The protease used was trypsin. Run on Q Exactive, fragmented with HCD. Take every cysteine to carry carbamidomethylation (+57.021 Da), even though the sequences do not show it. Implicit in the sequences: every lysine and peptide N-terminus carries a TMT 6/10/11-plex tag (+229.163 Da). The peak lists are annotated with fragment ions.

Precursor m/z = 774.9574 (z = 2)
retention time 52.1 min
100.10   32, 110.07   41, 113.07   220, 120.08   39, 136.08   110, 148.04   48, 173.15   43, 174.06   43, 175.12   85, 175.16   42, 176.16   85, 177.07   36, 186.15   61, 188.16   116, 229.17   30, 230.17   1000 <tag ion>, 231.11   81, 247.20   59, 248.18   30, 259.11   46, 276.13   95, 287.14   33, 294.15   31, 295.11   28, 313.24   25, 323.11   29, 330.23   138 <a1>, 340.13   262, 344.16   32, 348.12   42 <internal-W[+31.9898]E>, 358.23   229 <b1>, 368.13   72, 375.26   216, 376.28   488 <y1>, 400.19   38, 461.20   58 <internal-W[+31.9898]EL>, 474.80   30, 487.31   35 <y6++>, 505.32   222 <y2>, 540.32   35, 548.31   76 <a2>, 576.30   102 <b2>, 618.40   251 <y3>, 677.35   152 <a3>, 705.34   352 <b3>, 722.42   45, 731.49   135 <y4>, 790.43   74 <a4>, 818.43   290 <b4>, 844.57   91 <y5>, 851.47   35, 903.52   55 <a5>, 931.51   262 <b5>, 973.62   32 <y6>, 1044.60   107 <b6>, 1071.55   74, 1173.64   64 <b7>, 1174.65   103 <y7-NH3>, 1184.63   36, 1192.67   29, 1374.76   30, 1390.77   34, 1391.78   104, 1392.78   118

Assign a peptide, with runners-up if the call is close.
- QW[+31.9898]ELLLEK (90%)

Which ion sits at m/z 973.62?
m/z 973.62 = y6; the last 6 residues (ELLLEK), charge 1+.

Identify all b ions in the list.
b1, b2, b3, b4, b5, b6 and b7.